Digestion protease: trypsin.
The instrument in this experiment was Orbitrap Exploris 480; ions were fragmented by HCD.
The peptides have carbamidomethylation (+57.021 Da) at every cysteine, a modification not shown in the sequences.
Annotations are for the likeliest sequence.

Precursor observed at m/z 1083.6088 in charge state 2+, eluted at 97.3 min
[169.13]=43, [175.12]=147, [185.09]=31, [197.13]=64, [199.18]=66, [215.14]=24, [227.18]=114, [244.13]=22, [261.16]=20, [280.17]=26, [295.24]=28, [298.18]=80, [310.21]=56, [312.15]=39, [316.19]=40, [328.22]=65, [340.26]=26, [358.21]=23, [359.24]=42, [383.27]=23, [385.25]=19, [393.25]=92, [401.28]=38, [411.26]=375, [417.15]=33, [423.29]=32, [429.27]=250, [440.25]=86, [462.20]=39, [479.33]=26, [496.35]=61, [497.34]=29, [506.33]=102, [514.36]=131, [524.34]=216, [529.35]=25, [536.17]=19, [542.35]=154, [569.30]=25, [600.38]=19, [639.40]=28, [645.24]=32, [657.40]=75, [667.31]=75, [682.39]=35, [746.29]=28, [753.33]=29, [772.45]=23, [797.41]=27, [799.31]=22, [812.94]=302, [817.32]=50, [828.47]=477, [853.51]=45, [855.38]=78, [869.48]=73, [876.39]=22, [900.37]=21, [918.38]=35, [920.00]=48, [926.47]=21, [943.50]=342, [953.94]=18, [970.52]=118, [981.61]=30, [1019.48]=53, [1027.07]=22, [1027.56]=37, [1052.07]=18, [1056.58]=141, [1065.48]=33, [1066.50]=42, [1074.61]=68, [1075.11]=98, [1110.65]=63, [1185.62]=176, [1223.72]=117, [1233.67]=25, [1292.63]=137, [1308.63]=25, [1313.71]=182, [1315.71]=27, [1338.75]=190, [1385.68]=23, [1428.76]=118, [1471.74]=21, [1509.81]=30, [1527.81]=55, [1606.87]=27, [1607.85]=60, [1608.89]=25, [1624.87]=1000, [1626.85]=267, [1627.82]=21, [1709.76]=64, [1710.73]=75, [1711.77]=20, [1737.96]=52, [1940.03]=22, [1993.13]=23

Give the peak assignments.
y1 +R (175.12) | y3 +AI (359.24) | y5 +GI (529.35) | y6 +A (600.38) | y7 +G (657.40) | y9 +GN (828.47) | y10 +N[Deamidated] (943.50) | y11 +I (1056.58) | y12 +E (1185.62) | y13 +K (1313.71) | y14 +D (1428.76) | y15 +V (1527.81) | y16 +P (1624.87) | y16++ (812.94) | y17 +L (1737.96) | y17++ (869.48) | y18++ +T (920.00) | y19 +T (1940.03) | y19++ (970.52) | y20++ +L (1027.07) | b2 +IL (227.18) | b3 +T (328.22) | b4 +T (429.27) | b5 +L (542.35) | b6 +P (639.40) | b8 +VD (853.51) | b9 +K (981.61) | b10 +E (1110.65) | b11 +I (1223.72) | b12 +N[Deamidated] (1338.75) | b14 +GN (1509.81) | y10-NH3 (926.47) | y16-H2O (1606.87) | y16-NH3 (1607.85) | b3-H2O (310.21) | b4-H2O (411.26) | b5-H2O (524.34) | a2 (199.18) | a4 (401.28) | a5 (514.36) | parent-H2O++ (1074.61) | parent-NH3++ (1075.11) | int PV-CO (169.13) | int PV (197.13) | int LT (215.14) | int DK (244.13) | int LTT-H2O (298.18) | int PVD (312.15) | int LTT (316.19) | int PVDK (440.25) | int PVDKE (569.30)

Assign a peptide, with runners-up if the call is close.
ILTTLPVDKEIN[Deamidated]GNGAGIAIR [99%]

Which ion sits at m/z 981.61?
At m/z 981.61 the ion is b9, which denotes the first 9 residues (ILTTLPVDK), charge 1+.